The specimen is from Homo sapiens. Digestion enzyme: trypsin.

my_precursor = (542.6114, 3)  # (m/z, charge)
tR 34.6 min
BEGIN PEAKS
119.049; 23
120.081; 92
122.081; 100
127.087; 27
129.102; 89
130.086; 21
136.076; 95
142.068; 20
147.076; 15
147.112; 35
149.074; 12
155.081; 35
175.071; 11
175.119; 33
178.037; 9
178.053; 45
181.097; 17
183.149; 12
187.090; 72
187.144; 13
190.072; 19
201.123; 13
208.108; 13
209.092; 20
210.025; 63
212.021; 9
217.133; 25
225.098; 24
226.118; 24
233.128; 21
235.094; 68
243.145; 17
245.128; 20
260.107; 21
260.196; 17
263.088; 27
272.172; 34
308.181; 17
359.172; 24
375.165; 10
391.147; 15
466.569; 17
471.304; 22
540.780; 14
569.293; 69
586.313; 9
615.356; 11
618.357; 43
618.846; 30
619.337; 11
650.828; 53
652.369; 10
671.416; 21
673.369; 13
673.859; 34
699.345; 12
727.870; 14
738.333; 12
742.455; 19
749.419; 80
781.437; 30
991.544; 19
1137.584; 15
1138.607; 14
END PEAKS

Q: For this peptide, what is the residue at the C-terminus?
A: K, that is, lysine.

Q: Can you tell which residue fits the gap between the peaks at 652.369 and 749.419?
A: For a gap of 97.050, the match is proline (P), with residue mass 97.053.

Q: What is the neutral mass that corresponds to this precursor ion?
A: Using (m/z − 1.00728) × 3, the mass is 1624.812 Da.

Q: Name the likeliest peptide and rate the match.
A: MMQPFNKPSGTFIK
Confidence: confident
Other contenders: -

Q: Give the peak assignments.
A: {"147.112": "y1 +K", "260.196": "y2 +I", "652.369": "y6", "749.419": "y7 +P", "263.088": "b2 +MM", "391.147": "b3 +Q", "129.102": "y1-H2O", "130.086": "y1-NH3", "673.369": "y12-H2O^2+", "673.859": "y12-NH3^2+", "235.094": "a2", "359.172": "int(PFN)", "120.081": "imm(F)"}

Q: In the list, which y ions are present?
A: y1, y2, y6 and y7.

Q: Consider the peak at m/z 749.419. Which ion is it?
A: The ion y7 accounts for m/z 749.419: the last 7 residues (PSGTFIK), charge 1+.

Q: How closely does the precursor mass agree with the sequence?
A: That is an error of +1.1 ppm, since the calculated m/z is 542.6108.